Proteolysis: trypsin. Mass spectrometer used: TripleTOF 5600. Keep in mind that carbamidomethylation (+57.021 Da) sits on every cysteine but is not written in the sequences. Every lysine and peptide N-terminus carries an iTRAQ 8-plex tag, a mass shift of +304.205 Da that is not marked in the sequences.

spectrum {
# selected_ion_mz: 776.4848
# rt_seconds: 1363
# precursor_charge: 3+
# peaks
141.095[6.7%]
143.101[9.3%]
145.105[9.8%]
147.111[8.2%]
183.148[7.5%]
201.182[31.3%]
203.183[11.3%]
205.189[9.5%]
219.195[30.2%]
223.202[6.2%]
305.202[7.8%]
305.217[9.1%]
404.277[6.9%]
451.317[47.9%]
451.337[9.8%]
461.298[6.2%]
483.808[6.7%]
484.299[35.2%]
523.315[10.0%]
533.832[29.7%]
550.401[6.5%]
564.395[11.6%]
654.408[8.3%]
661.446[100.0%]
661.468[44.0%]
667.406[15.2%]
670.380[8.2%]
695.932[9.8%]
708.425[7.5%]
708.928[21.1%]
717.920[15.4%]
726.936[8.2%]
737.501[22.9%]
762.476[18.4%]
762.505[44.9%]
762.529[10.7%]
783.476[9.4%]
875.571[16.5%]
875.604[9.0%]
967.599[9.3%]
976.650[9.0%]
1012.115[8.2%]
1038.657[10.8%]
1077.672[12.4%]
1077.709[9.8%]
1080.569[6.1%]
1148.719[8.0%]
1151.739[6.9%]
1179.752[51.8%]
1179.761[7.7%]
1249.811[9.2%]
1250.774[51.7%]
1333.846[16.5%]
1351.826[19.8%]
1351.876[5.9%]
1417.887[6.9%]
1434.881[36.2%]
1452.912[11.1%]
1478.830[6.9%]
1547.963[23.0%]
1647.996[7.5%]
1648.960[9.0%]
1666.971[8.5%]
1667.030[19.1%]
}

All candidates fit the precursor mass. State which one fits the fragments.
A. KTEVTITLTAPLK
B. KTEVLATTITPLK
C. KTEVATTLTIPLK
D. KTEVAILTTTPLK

Best fit: B
b and y ions that find a matching peak: 8 for A, 19 for B, 11 for C and 12 for D.

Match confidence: near certain, 99%
Matched peaks: y1 = 451.317; b3^2 = 484.299; b4^2 = 533.832; y2 = 564.395; y3 = 661.446; b7-H2O^2 = 667.406; b8^2 = 726.936; b1 = 737.501; y4 = 762.505; b9^2 = 783.476; y5 = 875.571; b3 = 967.599; y6 = 976.650; y7 = 1077.672; y8 = 1148.719; b5 = 1179.752; b6 = 1250.774; b7-H2O = 1333.846; b7 = 1351.826; b8-H2O = 1434.881; b8 = 1452.912; b9-H2O = 1547.963; b10-H2O = 1648.960; b10 = 1667.030